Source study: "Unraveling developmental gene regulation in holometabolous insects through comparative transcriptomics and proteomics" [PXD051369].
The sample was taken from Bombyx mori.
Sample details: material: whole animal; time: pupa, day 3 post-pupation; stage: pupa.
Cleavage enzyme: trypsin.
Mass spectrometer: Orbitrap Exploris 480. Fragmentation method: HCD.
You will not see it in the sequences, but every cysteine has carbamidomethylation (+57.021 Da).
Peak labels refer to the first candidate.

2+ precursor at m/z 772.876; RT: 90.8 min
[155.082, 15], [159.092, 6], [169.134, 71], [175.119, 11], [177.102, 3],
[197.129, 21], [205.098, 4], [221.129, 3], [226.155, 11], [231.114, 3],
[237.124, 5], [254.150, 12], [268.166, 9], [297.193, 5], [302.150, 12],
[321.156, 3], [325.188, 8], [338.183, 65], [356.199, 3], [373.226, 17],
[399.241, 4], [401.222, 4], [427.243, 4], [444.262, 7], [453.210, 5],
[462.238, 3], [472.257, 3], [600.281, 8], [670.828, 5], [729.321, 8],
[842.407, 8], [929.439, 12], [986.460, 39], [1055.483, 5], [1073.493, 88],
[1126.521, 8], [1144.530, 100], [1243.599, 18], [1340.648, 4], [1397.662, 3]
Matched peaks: GP internal 155.082; PV-28 internal 169.134; y1 175.119; a2 177.102; PV internal 197.129; b2 205.098; GPV internal 254.150; PVA internal 268.166; b3 302.150; y2-17 321.156; GPVA internal 325.188; y2 338.183; a4 373.226; b4 401.222; a5 444.262; y3 453.210; b5 472.257; y4 600.281; y12(2+) 670.828; y5 729.321; y6 842.407; y7 929.439; y8 986.460; y9-18 1055.483; y9 1073.493; y10-18 1126.521; y10 1144.530; y11 1243.599; y12 1340.648; y13 1397.662
Match: FGPVASGSLEFDYR
Confidence: very high
Modified residues: none | Backbone bonds with an ion: 13 of 13 | From protein: Farnesoic acid O-methyl transferase domain-containing protein (A0A8R2ALF6) | Protein positions: 154-167 | Order not shown by the fragments: none